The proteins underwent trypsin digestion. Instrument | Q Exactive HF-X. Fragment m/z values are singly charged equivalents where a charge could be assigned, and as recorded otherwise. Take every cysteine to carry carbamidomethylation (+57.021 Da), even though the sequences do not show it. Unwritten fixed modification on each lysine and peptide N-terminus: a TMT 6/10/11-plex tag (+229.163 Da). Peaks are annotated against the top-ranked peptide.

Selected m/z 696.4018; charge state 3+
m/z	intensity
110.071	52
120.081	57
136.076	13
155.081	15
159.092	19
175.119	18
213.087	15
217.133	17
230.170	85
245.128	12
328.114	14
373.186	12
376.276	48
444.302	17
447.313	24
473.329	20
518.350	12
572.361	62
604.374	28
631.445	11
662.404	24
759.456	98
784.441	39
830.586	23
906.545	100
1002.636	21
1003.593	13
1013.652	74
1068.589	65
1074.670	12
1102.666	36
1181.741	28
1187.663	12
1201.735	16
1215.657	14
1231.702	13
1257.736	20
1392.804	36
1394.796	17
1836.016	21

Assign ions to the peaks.
120.081 Imm-F
230.170 cleaved tag
376.276 y1
444.302 b2
447.313 y2
518.350 y3
572.361 b3
662.404 y5
759.456 y6
784.441 b5
1068.589 b8
1187.663 a9
1215.657 b9

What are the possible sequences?
TIQPDLNGFIPGSAAK (prob. 0.99)

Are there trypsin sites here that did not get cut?
None.

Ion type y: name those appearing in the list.
y1, y2, y3, y5 and y6.